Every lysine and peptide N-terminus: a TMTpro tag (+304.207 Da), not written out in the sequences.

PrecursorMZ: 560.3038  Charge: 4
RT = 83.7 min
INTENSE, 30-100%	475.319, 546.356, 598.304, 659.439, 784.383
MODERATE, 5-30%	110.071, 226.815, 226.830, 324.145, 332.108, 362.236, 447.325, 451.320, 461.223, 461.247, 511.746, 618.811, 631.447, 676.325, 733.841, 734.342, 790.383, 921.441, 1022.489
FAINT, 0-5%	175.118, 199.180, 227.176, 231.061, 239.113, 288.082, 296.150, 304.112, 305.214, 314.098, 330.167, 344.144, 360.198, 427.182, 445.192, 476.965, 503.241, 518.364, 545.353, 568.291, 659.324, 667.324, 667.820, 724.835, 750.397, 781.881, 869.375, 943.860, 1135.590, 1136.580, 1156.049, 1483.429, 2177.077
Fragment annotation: 175.12 y(1) +R; 360.20 y(3) +NA; 461.25 y(4) +T; 598.30 y(5) +H; 784.38 y(6) +W; 921.44 y(7) +H; 461.22 y(7)^2+; 1022.49 y(8) +T; 511.75 y(8)^2+; 568.29 y(9)^2+ +L; 618.81 y(10)^2+ +T; 676.33 y(11)^2+ +D; 733.84 y(12)^2+ +D; 790.38 y(13)^2+ +L; 362.24 b(1) +G; 475.32 b(2) +L; 546.36 b(3) +A; 659.44 b(4) +L; 667.32 y(11)-H2O^2+; 667.82 y(11)-NH3^2+; 724.84 y(12)-H2O^2+; 447.33 a(2); 518.36 a(3); 631.45 a(4); 199.18 internal LL-CO; 227.18 internal LL; 231.06 internal DD; 239.11 internal TH; 296.15 internal HW-CO; 314.10 internal DDT-H2O; 324.15 internal HW; 330.17 internal DTL; 332.11 internal DDT; 344.14 internal LDD; 445.19 internal LDDT; 110.07 H immonium; 305.21 whole tag; 734.34 y(12)^2+ isotope
Proposed sequence: GLALLDDTLTHWHTNAR [0.99]
Formula: C93[13C]7H157N27[15N]2O29; Calculated monoisotopic mass: 2237.1878 Da; Mass error: -0.7 ppm; Bond coverage: 15 of 16; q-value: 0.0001; Precursor neutral mass: 2237.186 Da; Order not fixed by the main ion series: N15-A16

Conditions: enzyme=trypsin. The mass spectrometer was Orbitrap Fusion Lumos.